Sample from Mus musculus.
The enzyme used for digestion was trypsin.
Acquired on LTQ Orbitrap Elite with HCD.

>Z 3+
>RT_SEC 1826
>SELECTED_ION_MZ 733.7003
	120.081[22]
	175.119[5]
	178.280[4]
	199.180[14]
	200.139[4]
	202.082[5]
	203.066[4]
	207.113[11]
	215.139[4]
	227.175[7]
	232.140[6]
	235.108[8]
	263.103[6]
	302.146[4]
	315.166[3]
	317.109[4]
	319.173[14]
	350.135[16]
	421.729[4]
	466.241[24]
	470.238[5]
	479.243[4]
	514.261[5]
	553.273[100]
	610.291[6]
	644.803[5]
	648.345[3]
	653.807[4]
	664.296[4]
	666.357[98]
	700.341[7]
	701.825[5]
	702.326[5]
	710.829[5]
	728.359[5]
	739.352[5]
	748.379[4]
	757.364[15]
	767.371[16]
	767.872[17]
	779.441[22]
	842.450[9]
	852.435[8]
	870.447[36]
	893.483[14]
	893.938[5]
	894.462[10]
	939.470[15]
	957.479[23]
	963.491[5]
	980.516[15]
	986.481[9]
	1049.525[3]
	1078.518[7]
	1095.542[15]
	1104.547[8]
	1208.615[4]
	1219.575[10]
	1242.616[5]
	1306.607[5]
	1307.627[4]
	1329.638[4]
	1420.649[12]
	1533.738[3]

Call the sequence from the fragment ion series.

The neutral mass is 2198.079 Da for the 3+ precursor at m/z 733.7003.

With water plus a proton (19.018) as the starting point, the y ladder from the C-terminus reads:
y1 175.119: +156.101 = R
y2 232.140: +57.021 = G
y3 319.173: +87.033 = S
y4 466.241: +147.068 = F
y5 553.273: +87.032 = S
y6 666.357: +113.084 = L/I
y7 779.441: +113.084 = L/I
y8 893.483: +114.042 = N
y9 980.516: +87.033 = S
y10 1095.542: +115.026 = D
y11 1242.616: +147.074 = F
y12 1329.638: +87.022 = S
Mass difference, last y ion to MH+: 869.45 = a gap, not read here

With a proton (1.007) as the starting point, the b ladder from the N-terminus reads:
b(n) 514.261: +513.254 = a gap, not read here
b(n) 700.341: +186.080 = W
b(n) 757.364: +57.023 = G
b(n) 870.447: +113.083 = L/I
b(n) 957.479: +87.032 = S
b(n) 1104.547: +147.068 = F
b(n) 1219.575: +115.028 = D
b(n) 1306.607: +87.032 = S
b(n) 1420.649: +114.042 = N
b(n) 1533.738: +113.089 = L/I

Result: [513.254]WGLSFDSNLLSFSGR, incomplete where a mass is shown. Read L as L or I.

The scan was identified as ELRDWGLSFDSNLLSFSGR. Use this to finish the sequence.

513.254 = ELRD (calculated 513.255)
Peptide mass: 2198.076 Da (calculated).

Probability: 99%
Assigned peaks: 120.08: imm(F), 175.12: y1, 199.18: internal-LL-CO, 202.08: internal-SN, 203.07: internal-DS, 207.11: internal-SF-CO, 215.14: a2, 227.18: internal-LL, 232.14: y2, 235.11: internal-SF, 263.10: internal-FD, 302.15: y3-NH3, 315.17: internal-SNL, 317.11: internal-DSN, 319.17: y3, 350.14: internal-SFD, 466.24: y4, 470.24: b8-H2O 2+, 479.24: b8 2+, 514.26: b4, 553.27: y5, 610.29: b10 2+, 644.80: b11-H2O 2+, 648.35: y6-H2O, 653.81: b11 2+, 666.36: y6, 700.34: b5, 701.83: b12-H2O 2+, 702.33: b12-H2O 2+ iso1, 710.83: b12 2+, 739.35: b6-H2O, 757.36: b6, 767.37: b13 2+, 767.87: b13 2+ iso1, 779.44: y7, 842.45: a7, 852.44: b7-H2O, 870.45: b7, 893.48: y8, 939.47: b8-H2O, 957.48: b8, 963.49: y9-NH3, 980.52: y9, 1078.52: y10-NH3, 1095.54: y10, 1104.55: b9, 1219.58: b10, 1242.62: y11, 1306.61: b11, 1329.64: y12, 1420.65: b12, 1533.74: b13